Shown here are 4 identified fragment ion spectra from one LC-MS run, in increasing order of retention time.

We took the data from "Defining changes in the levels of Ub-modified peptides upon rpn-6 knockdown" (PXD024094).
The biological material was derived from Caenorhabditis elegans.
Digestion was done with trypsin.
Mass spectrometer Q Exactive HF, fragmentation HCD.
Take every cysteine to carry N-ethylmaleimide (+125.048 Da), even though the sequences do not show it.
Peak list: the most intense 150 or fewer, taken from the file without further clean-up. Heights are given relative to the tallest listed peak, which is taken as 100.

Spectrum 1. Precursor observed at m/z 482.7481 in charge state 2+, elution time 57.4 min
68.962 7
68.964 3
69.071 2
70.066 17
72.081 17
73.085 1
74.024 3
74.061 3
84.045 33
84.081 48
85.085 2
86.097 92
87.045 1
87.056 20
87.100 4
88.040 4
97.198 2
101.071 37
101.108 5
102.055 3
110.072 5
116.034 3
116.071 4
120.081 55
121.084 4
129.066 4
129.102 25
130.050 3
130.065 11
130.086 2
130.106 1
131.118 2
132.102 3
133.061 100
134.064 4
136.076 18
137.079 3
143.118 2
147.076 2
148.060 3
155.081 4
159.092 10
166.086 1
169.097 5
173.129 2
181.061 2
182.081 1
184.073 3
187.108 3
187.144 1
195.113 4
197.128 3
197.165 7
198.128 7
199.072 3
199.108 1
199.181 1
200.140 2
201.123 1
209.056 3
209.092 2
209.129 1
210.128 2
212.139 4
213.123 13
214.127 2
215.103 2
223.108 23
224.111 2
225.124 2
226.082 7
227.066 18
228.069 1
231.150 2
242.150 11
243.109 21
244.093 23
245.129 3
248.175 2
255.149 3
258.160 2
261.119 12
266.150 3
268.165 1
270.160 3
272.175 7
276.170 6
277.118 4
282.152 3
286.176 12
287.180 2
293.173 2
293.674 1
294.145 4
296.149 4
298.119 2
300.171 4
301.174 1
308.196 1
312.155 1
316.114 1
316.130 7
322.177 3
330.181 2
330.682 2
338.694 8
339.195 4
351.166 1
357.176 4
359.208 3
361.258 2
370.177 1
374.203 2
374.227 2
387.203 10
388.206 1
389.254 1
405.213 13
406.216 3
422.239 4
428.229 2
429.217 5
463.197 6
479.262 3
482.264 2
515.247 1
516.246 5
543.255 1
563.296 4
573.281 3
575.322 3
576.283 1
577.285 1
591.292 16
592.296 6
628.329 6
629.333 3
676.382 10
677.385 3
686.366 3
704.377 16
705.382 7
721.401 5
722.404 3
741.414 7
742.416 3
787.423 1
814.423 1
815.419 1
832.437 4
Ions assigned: 133.061 -> y1; 86.097 -> Imm-L/I; 120.081 -> Imm-F; 84.081 -> Imm-K-NH3; 101.071 -> Imm-Q; 84.045 -> Imm-E-H2O; 244.093 -> y2-NH3; 243.109 -> y2-H2O; 87.056 -> Imm-N; 591.292 -> b4; 704.377 -> b5; 405.213 -> b3; 261.119 -> y2; 242.150 -> LQ internal; 676.382 -> a5; 159.092 -> Imm-W; 387.203 -> b3-H2O; 316.130 -> EW internal; 705.382 -> b5 iso1; 272.175 -> WL-CO internal; 463.197 -> FEW internal; 592.296 -> b4 iso1; 276.170 -> b2; 101.108 -> a1; 296.149 -> b4^2; 121.084 -> Imm-F iso1; 87.100 -> Imm-L/I iso1; 563.296 -> a4; 300.171 -> WL internal; 277.118 -> FE internal; 357.176 -> y3-NH3; 134.064 -> y1 iso1; 832.437 -> b6; 686.366 -> b5-H2O; 573.281 -> b4-H2O; 116.034 -> y1-NH3; 102.055 -> Imm-E; 677.385 -> a5 iso1; 406.216 -> b3 iso1; 428.229 -> WLQ internal; 248.175 -> a2; 85.085 -> Imm-K-NH3 iso1; 258.160 -> b2-H2O; 298.119 -> EW-H2O internal; 374.203 -> y3; 301.174 -> WL internal iso1; 814.423 -> b6-H2O; 576.283 -> FEWL internal; 388.206 -> b3-H2O iso1; 543.255 -> y4-NH3
Peptide candidates:
1. KFEWLQN	95%
Share of listed intensity explained: 61%; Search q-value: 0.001; Protein's organism: Caenorhabditis elegans

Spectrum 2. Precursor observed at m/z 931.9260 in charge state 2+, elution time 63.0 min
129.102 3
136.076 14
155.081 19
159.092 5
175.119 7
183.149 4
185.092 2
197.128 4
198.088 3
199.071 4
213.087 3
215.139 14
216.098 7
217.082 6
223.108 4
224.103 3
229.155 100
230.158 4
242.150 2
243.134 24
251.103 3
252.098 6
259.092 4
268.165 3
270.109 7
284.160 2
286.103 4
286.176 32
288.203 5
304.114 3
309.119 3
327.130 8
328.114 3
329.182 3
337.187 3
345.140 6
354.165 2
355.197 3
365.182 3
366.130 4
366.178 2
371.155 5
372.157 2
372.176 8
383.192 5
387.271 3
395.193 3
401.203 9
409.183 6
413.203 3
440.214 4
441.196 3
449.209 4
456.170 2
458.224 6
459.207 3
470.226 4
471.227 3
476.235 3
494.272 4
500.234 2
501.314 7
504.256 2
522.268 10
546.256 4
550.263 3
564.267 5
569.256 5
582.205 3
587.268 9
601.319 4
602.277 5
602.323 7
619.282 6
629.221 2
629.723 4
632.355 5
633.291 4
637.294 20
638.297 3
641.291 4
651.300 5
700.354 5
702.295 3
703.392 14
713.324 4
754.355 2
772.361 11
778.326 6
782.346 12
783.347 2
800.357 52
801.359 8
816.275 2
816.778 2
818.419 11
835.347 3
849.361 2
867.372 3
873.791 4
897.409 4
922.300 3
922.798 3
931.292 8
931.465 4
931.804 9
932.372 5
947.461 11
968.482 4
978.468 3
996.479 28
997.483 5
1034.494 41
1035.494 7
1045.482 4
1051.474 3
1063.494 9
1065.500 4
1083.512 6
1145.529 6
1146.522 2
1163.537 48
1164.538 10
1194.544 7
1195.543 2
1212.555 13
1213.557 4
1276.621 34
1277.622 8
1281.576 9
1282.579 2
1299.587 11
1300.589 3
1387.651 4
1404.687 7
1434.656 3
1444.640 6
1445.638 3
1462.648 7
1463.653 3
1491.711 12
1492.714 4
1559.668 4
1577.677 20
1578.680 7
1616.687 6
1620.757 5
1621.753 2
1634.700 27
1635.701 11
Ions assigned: 229.155 -> y2; 800.357 -> b7; 286.176 -> y3; 996.479 -> b9; 1634.700 -> b15; 637.294 -> b6; 1577.677 -> b14; 155.081 -> GP internal; 136.076 -> Imm-Y; 1212.555 -> b11; 782.346 -> b7-H2O; 772.361 -> a7; 1299.587 -> b12; 1635.701 -> b15 iso1; 522.268 -> b5; 401.203 -> y4; 1063.494 -> y10; 1281.576 -> b12-H2O; 801.359 -> b7 iso1; 1578.680 -> b14 iso1; 1194.544 -> b11-H2O; 1462.648 -> b13; 270.109 -> DGP internal; 1444.640 -> b13-H2O; 1083.512 -> b10; 217.082 -> SE internal; 409.183 -> b4; 1616.687 -> b15-H2O; 619.282 -> b6-H2O; 997.483 -> b9 iso1; 564.267 -> y5; 651.300 -> y6; 383.192 -> y4-H2O; 223.108 -> SY-CO internal; 968.482 -> a9; 366.130 -> SYD internal; 199.071 -> SE-H2O internal; 230.158 -> y2 iso1; 546.256 -> y5-H2O; 1065.500 -> b10-H2O; 641.291 -> b12-H2O^2; 1559.668 -> b14-H2O; 494.272 -> a5; 897.409 -> b8; 1045.482 -> y10-H2O; 633.291 -> y6-H2O; 286.103 -> SES-H2O internal; 713.324 -> PSHLDY internal; 197.128 -> PV internal; 449.209 -> b8^2; 1213.557 -> b11 iso1; 1463.653 -> b13 iso1; 867.372 -> y8; 251.103 -> SY internal; 1300.589 -> b12 iso1; 1445.638 -> b13-H2O iso1; 268.165 -> y3-H2O; 1434.656 -> a13; 413.203 -> PVSE internal; 550.263 -> PSHLD internal; 304.114 -> SES internal; 978.468 -> b9-H2O; 638.297 -> b6 iso1; 366.178 -> HLD internal; 500.234 -> PVSES internal; 1195.543 -> b11-H2O iso1; 504.256 -> b5-H2O; 783.347 -> b7-H2O iso1; 849.361 -> y8-H2O; 1282.579 -> b12-H2O iso1; 185.092 -> b2; 284.160 -> PVS internal
Peptide candidates:
1. SPSHLDYPVSESYDGPL	99%
Share of listed intensity explained: 55%; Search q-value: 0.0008; Protein's organism: Caenorhabditis elegans

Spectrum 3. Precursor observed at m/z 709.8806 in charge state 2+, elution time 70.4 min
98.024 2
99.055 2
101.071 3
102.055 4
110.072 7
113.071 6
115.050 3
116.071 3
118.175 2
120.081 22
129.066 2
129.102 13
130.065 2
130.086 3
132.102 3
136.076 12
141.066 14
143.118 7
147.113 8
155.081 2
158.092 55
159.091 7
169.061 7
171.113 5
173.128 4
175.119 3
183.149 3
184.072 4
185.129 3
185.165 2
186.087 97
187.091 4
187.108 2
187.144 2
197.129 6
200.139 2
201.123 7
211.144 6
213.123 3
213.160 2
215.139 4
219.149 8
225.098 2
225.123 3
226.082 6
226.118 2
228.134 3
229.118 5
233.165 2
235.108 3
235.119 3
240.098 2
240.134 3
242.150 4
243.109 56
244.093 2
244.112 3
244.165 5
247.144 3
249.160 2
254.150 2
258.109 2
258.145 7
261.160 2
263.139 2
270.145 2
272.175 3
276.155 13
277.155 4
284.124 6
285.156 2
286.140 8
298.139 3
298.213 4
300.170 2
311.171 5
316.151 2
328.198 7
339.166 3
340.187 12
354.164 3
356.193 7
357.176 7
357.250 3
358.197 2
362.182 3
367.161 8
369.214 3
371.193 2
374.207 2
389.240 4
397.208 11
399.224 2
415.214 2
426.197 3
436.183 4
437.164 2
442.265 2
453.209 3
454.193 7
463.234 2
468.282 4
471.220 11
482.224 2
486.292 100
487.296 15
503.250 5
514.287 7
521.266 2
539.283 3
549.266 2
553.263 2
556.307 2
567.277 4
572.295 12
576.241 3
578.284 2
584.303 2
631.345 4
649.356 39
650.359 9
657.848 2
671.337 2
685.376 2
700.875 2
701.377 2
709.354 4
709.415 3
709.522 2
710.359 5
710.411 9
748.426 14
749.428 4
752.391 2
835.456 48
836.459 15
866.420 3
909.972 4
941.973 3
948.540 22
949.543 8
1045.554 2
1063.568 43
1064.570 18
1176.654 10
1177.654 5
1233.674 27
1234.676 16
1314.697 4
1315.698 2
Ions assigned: 486.292 -> y4; 186.087 -> b2; 243.109 -> b3; 158.092 -> a2; 835.456 -> y7; 1063.568 -> y9; 649.356 -> y5; 1233.674 -> y11; 948.540 -> y8; 1064.570 -> y9 iso1; 1234.676 -> y11 iso1; 836.459 -> y7 iso1; 487.296 -> y4 iso1; 748.426 -> y6; 129.102 -> y1-H2O; 276.155 -> y2; 340.187 -> PLE internal; 136.076 -> Imm-Y; 471.220 -> b5; 1176.654 -> y10; 650.359 -> y5 iso1; 286.140 -> GLD internal; 147.113 -> y1; 949.543 -> y8 iso1; 143.118 -> GL-CO internal; 258.145 -> y2-H2O; 454.193 -> b5-NH3; 357.176 -> AGLD internal; 169.061 -> b2-NH3; 201.123 -> LS internal; 328.198 -> a4; 356.193 -> b4; 226.082 -> b3-NH3; 211.144 -> PL internal; 171.113 -> GL internal; 503.250 -> YPLE internal; 1177.654 -> y10 iso1; 229.118 -> LD internal; 468.282 -> y4-H2O; 389.240 -> y3; 631.345 -> y5-H2O; 242.150 -> AGL internal; 173.128 -> LS-CO internal; 749.428 -> y6 iso1; 187.091 -> b2 iso1; 102.055 -> Imm-E; 567.277 -> b6-NH3; 339.166 -> b4-NH3; 183.149 -> PL-CO internal; 130.086 -> y1-NH3; 453.209 -> b5-H2O; 101.071 -> AG-CO internal; 298.139 -> DLS-H2O internal; 244.112 -> b3 iso1; 187.108 -> SV internal; 1045.554 -> y9-H2O; 584.303 -> b6; 225.098 -> b3-H2O; 701.377 -> parent-H2O^2 iso1; 316.151 -> DLS internal; 374.207 -> YPL internal; 399.224 -> GLDL internal; 556.307 -> a6; 129.066 -> AG internal; 263.139 -> VY internal; 752.391 -> b8-H2O; 700.875 -> parent-H2O^2; 671.337 -> b7
Peptide candidates:
1. NAGLDLSVYPLEK	99%
Share of listed intensity explained: 73%; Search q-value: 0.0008; Protein's organism: Caenorhabditis elegans

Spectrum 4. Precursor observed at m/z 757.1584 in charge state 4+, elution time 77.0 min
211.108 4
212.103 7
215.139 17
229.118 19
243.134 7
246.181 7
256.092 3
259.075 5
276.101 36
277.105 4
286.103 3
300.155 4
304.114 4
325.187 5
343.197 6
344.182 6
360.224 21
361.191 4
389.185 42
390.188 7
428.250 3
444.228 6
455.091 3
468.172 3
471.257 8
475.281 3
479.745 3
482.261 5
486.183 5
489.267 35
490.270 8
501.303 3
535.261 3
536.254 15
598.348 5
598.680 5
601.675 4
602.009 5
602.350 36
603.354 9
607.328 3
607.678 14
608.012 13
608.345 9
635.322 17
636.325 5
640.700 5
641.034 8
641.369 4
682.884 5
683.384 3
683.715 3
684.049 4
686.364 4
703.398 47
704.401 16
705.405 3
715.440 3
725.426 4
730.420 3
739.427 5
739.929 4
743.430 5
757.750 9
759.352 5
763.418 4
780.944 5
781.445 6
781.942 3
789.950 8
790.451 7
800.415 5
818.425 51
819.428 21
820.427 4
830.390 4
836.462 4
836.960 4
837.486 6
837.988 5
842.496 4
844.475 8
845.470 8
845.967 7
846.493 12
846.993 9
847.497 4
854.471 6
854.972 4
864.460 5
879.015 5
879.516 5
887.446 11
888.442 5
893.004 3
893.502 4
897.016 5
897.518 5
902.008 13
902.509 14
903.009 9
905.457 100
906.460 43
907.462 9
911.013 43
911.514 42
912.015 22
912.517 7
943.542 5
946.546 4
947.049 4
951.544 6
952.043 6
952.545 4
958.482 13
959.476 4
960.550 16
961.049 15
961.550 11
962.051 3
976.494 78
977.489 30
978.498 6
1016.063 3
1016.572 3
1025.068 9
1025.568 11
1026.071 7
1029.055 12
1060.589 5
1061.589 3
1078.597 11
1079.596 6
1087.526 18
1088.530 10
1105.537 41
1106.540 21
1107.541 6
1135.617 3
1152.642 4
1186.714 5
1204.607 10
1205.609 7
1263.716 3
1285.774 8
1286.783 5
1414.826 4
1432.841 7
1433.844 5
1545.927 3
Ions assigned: 905.457 -> y8; 976.494 -> y9; 818.425 -> y7; 703.398 -> y6; 906.460 -> y8 iso1; 911.013 -> b16^2; 389.185 -> b3; 911.514 -> b16^2 iso1; 1105.537 -> y10; 602.350 -> y5; 276.101 -> b2; 489.267 -> y4; 912.015 -> b16^2 iso2; 360.224 -> y3; 819.428 -> y7 iso1; 1106.540 -> y10 iso1; 229.118 -> EV internal; 1087.526 -> y10-H2O; 635.322 -> b5; 215.139 -> TL internal; 960.550 -> b17^2; 704.401 -> y6 iso1; 536.254 -> b4; 961.049 -> b17^2 iso1; 607.678 -> b16^3; 902.509 -> b16-H2O^2 iso1; 608.012 -> b16^3 iso1; 958.482 -> y9-H2O; 902.008 -> b16-H2O^2; 846.493 -> b15^2; 887.446 -> y8-H2O; 961.550 -> b17^2 iso2; 1078.597 -> b9; 1025.568 -> b18^2 iso1; 1204.607 -> y11; 1088.530 -> y10-H2O iso1; 1025.068 -> b18^2; 903.009 -> b16-H2O^2 iso2; 907.462 -> y8 iso2; 608.345 -> b16^3 iso2; 603.354 -> y5 iso1; 846.993 -> b15^2 iso1; 471.257 -> y4-H2O; 490.270 -> y4 iso1; 641.034 -> b17^3 iso1; 789.950 -> b14^2; 1026.071 -> b18^2 iso2; 390.188 -> b3 iso1; 790.451 -> b14^2 iso1; 912.517 -> b16^2 iso3; 243.134 -> LE internal; 246.181 -> y2; 1205.609 -> y11 iso1; 212.103 -> b2-CH4SO; 344.182 -> TLE internal; 1107.541 -> y10 iso2; 1079.596 -> b9 iso1; 343.197 -> y3-NH3; 444.228 -> y8-H2O^2; 952.043 -> b17-H2O^2 iso1; 951.544 -> b17-H2O^2; 781.445 -> b14-H2O^2 iso1; 837.486 -> b15-H2O^2; 640.700 -> b17^3; 636.325 -> b5 iso1; 325.187 -> b3-CH4SO; 864.460 -> b7; 837.988 -> b15-H2O^2 iso1; 739.427 -> b13^2; 780.944 -> b14-H2O^2; 1060.589 -> b19^2; 259.075 -> b2-NH3; 888.442 -> y8-H2O iso1; 682.884 -> b12^2; 800.415 -> y7-H2O; 361.191 -> a3; 952.545 -> b17-H2O^2 iso2; 847.497 -> b15^2 iso2; 304.114 -> SDT internal; 820.427 -> y7 iso2; 641.369 -> b17^3 iso2; 300.155 -> VEA internal; 211.108 -> EV-H2O internal; 277.105 -> b2 iso1; 739.929 -> b13^2 iso1; 763.418 -> b6; 683.384 -> b12^2 iso1; 607.328 -> a5; 705.405 -> y6 iso2; 730.420 -> b13-H2O^2; 1016.572 -> b18-H2O^2 iso1; 479.745 -> y9-H2O^2; 286.103 -> SDT-H2O internal; 1263.716 -> b11; 1016.063 -> b18-H2O^2; 962.051 -> b17^2 iso3; 781.942 -> b14-H2O^2 iso2; 1135.617 -> b10
Peptide candidates:
1. M[Oxidation]QIFVKTLTGKTITLEVEASDTIENVK with an M+1 precursor	99%
Share of listed intensity explained: 83%; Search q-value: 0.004